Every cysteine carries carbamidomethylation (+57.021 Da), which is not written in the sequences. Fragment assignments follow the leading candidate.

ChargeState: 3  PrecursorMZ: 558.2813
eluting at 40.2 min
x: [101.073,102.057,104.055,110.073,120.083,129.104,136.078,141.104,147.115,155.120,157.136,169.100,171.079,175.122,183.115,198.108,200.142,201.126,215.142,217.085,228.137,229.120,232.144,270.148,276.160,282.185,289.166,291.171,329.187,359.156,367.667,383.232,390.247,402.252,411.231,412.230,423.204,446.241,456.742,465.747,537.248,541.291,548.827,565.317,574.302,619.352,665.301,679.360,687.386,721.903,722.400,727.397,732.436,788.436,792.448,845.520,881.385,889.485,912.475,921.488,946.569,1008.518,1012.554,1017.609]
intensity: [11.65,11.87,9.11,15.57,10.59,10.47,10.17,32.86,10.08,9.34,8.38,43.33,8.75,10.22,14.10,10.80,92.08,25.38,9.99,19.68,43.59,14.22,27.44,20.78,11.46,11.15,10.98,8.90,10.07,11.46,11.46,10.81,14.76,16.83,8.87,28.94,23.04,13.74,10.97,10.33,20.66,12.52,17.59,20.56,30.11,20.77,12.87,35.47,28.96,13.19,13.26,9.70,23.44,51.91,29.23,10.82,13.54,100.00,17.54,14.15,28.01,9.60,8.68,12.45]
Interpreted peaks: 101.073 -> imm. Q | 102.057 -> imm. E | 110.073 -> imm. H | 136.078 -> imm. Y | 175.122 -> y1 | 289.166 -> y2 | 367.667 -> b7-H2O(2+) | 402.252 -> y3 | 423.204 -> b4 | 537.248 -> b5 | 565.317 -> y4 | 665.301 -> b6 | 679.360 -> y5 | 792.448 -> y6 | 881.385 -> b8 | 921.488 -> y7 | 1008.518 -> y8
Assignment: HGDINQSELNYLNR - confident, 99%
Modified residues: none
Chemical formula: C70H109N23O25
Calculated monoisotopic mass: 1671.7965 Da
Bonds covered: 10 of 13
Probably mixed in: NLTTLQVDGR [z=2] - 228.137 -> b2 | 232.144 -> y2 | 329.187 -> b3 | 446.241 -> y4 | 574.302 -> y5 | 687.386 -> y6 | 788.436 -> y7 | 889.485 -> y8

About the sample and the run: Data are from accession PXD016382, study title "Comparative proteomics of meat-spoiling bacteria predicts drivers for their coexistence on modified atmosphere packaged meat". The digest was prepared with trypsin. These are HCD spectra acquired on Q Exactive HF-X.